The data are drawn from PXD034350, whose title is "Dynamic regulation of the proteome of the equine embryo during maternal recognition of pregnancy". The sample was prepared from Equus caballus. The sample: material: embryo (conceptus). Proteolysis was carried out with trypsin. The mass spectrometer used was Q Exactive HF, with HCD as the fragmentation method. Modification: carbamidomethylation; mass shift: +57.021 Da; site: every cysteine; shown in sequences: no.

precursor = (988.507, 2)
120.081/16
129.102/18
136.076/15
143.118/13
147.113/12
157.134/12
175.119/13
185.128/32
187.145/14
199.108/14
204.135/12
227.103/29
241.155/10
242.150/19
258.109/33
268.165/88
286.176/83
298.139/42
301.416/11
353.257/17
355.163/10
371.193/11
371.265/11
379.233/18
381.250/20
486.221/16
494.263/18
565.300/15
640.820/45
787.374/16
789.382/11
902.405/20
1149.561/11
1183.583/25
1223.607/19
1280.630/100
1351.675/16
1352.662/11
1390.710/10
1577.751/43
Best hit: unidentified